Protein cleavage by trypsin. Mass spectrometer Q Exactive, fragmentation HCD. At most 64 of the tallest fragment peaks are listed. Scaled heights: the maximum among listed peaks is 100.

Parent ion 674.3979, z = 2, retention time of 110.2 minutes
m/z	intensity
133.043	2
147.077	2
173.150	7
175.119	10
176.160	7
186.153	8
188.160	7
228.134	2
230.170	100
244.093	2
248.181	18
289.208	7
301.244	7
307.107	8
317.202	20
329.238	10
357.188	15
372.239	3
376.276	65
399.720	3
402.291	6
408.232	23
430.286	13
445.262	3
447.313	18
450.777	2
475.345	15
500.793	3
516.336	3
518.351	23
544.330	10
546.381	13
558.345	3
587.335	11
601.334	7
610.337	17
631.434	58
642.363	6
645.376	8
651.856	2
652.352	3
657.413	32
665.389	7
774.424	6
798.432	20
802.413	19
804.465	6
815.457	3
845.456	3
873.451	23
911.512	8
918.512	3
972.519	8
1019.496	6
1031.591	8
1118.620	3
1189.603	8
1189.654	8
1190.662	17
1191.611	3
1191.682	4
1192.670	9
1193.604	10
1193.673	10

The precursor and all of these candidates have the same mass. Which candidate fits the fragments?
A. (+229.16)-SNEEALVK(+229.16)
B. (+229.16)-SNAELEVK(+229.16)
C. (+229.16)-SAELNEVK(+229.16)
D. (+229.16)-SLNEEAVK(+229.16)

D
Ion types: b and y; matched: 6 for A, 6 for B, 6 for C and 12 for D.

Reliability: 99%
Fragment ions: 230.170 (whole tag), 289.208 (a1), 317.202 (b1), 376.276 (y1), 402.291 (a2), 430.286 (b2), 475.345 (y2), 516.336 (a3), 544.330 (b3), 546.381 (y3), 657.413 (y4-18), 665.389 (precursor-18^2+), 774.424 (a5), 802.413 (b5), 804.465 (y5), 845.456 (a6), 873.451 (b6), 918.512 (y6), 972.519 (b7), 1031.591 (y7)